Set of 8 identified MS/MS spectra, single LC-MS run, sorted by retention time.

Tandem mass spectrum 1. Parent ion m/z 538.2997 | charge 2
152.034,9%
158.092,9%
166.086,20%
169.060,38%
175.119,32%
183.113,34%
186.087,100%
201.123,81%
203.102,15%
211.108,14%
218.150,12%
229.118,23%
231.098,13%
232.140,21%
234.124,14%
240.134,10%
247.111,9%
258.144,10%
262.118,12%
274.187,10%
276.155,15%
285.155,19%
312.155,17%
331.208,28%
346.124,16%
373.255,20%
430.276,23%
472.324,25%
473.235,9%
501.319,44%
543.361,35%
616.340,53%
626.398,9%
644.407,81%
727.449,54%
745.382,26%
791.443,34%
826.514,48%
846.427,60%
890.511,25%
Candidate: GQVM[+15.9949]TAVVVR [0.99]
Cleavages seen: 8 of 9 | Taxon: Pseudomonas aeruginosa
Fragment matches:
158.09	a2
169.06	b2-NH3
175.12	y1
186.09	b2
274.19	y2
285.16	b3
373.26	y3
472.32	y4
543.36	y5
626.40	y6-H2O
644.41	y6
727.45	y7-CH4SO
791.44	y7
826.51	y8-CH4SO
890.51	y8

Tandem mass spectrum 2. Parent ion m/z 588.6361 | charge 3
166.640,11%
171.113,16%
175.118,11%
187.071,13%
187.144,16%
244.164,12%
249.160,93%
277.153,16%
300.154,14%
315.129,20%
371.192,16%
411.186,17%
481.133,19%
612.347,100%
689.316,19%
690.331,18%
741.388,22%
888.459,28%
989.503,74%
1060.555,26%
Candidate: IYQGELATFEPRPDK [0.90]
Cleavages seen: 6 of 14 | Taxon: Pseudomonas aeruginosa
Fragment matches:
187.07	internal GE
249.16	a2
277.15	b2
300.15	internal GEL
315.13	internal QGE
371.19	y6^2
612.35	y5
741.39	y6
888.46	y7
989.50	y8
1060.56	y9

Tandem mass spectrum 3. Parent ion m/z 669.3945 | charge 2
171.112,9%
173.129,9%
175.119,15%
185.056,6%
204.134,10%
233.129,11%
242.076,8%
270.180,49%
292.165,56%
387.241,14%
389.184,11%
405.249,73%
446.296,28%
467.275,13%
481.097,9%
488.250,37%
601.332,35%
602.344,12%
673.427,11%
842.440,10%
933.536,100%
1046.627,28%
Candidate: YKLPYGAVISVK [0.90]
Cleavages seen: 4 of 11 | Taxon: Pseudomonas aeruginosa
Fragment matches:
171.11	internal AV
292.17	b2
387.24	b3-H2O
389.18	internal PYGA
405.25	b3
446.30	y4
467.28	y9^2
488.25	internal PYGAV
601.33	internal PYGAVI
673.43	y7
933.54	y9
1046.63	y10

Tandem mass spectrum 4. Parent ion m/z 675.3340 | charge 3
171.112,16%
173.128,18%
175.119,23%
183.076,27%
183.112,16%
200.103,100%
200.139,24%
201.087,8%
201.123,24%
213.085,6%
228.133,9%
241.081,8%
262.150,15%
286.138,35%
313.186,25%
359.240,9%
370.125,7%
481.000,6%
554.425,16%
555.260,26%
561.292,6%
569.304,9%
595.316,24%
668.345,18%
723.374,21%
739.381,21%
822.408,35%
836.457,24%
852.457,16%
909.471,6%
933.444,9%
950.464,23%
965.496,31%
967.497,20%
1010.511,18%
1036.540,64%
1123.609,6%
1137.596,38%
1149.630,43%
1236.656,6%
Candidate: VTEEEEAVGLDLALHNER [0.99]
Cleavages seen: 9 of 17 | Taxon: Pseudomonas aeruginosa
Fragment matches:
173.13	a2
175.12	y1
183.11	b2-H2O
201.12	b2
228.13	internal AVG
286.14	internal GLD
555.26	y4
569.30	y10^2
668.35	y5
739.38	y6
852.46	y7
950.46	y8-NH3
967.50	y8
1137.60	y10
1236.66	y11
Probable co-eluting peptide: AQIAELQSFVSR, charge 2, m/z 674.86; its peaks: b2 200.10, y2 262.15, b3 313.19, y5 595.32, y6 723.37, y7 836.46, y8 965.50, y9 1036.54

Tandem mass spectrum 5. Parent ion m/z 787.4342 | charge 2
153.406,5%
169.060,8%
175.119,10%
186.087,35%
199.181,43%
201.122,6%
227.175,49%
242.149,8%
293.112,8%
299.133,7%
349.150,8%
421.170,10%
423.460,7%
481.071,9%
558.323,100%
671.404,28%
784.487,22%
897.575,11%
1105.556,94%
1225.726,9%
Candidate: GQYEQAILLPNSLK [0.90]
Cleavages seen: 6 of 13 | Taxon: Pseudomonas aeruginosa
Fragment matches:
169.06	b2-NH3
186.09	b2
199.18	internal IL-CO
201.12	internal SL
227.18	internal IL
293.11	internal YE
299.13	internal PNS
349.15	b3
421.17	internal QYE
558.32	y5
671.40	y6
784.49	y7
897.58	y8

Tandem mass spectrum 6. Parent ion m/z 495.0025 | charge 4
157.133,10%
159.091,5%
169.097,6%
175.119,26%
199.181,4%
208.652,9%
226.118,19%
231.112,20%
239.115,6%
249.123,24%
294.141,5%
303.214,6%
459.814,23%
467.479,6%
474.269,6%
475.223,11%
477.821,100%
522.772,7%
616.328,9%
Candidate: EFPQFPAVHTYEDLKR [0.90]
Cleavages seen: 4 of 15 | Taxon: Pseudomonas aeruginosa
Fragment matches:
175.12	y1
208.65	y3^2
249.12	a2
303.21	y2
616.33	y10^2

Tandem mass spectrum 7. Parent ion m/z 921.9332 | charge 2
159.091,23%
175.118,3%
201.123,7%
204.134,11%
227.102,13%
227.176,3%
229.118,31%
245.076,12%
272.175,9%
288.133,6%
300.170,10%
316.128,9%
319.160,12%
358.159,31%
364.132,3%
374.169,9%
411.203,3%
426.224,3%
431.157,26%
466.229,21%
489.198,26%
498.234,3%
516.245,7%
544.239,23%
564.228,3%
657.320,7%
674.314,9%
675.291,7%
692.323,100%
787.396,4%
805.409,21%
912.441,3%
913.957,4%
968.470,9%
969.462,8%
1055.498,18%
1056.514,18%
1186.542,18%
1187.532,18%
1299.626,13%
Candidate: IDEWLMSYLPEFDGK [0.99]
Cleavages seen: 11 of 14 | Taxon: Pseudomonas aeruginosa
Fragment matches:
159.09	W immonium
201.12	a2
204.13	y2
227.10	internal PE
229.12	b2
245.08	internal DE
272.18	internal WL-CO
288.13	internal EW-CO
300.17	internal WL
316.13	internal EW
319.16	y3
358.16	b3
374.17	internal PEF
431.16	internal DEW
466.23	y4
489.20	internal PEFD
516.25	a4
544.24	b4
657.32	b5
674.31	y6-H2O
675.29	y6-NH3
692.32	y6
787.40	y7-H2O
805.41	y7
968.47	y8
1055.50	y9
1186.54	y10
1299.63	y11

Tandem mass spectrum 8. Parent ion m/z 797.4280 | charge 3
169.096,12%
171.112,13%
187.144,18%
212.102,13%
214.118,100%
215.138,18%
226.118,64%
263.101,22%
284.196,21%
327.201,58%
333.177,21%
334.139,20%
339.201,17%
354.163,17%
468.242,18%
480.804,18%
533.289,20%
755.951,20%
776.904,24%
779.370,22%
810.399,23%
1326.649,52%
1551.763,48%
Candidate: VNLLGLTQPQLEQFFESIGEK [0.90]
Cleavages seen: 6 of 20 | Taxon: Pseudomonas aeruginosa
Fragment matches:
171.11	internal LG
187.14	internal LT-CO
214.12	b2
215.14	internal LT
226.12	internal QP
284.20	internal LLG
327.20	b3
333.18	y3
339.20	internal PQL
468.24	internal PQLE
533.29	y5
1326.65	y11
1551.76	y13

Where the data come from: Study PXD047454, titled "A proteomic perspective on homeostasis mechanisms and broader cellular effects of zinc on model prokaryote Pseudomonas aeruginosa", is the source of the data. Source species: Pseudomonas aeruginosa PAO1. Cell pellets lysed in HEPES/SDS, benzonase, DTT/iodoacetamide, magnetic bead (SP3-like) clean-up, trypsin digestion; C18 nanoLC 240-min gradient on Q Exactive, DDA top10 and DIA 24 m/z windows. The digestion used trypsin. Spectra from Q Exactive.